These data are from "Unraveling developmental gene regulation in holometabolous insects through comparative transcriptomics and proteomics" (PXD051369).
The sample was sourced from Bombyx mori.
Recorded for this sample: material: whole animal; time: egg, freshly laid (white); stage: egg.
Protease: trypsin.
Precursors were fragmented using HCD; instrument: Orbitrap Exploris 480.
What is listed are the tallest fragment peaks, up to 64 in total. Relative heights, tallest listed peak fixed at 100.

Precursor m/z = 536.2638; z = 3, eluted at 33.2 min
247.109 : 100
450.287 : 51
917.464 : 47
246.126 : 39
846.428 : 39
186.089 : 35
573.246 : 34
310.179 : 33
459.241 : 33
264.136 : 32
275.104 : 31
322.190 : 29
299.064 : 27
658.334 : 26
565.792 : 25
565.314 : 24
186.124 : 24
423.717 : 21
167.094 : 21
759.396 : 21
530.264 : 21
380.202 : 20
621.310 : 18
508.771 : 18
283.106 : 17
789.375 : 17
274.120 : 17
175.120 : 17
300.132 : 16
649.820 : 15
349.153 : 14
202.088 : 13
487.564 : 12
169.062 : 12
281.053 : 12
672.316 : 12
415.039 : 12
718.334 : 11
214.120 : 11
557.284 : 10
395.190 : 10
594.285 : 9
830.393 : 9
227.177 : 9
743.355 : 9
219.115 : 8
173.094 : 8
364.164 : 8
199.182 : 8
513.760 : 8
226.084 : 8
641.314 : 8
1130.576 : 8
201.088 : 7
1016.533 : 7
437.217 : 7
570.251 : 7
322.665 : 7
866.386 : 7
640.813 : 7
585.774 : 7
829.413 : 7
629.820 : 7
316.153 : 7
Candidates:
- QYGQNVASH(cam)DFRK (confidence 0.90)
Mods: carbamidomethylation on H9
Matched intensity: 56%
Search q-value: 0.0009
Species: Bombyx mori
Assigned peaks:
450.287: y3
917.464: y7
846.428: y6
186.089: int(GQ)
573.246: b5-18
459.241: y7^2+
264.136: a2
275.104: b2-17
658.334: y11^2+
565.792: y9^2+
565.314: y4
186.124: int(NV-28)
423.717: y6^2+
759.396: y5
530.264: parent-18^3+
380.202: y5^2+
621.310: y10-17^2+
508.771: y8^2+
274.120: b2-18
300.132: int(GQN)
649.820: y11-17^2+
349.153: b3
672.316: b6-18
214.120: int(NV)
557.284: y9-17^2+
830.393: b8-18
743.355: b7-18
1130.576: y9
1016.533: y8
570.251: b10-18^2+
629.820: y10^2+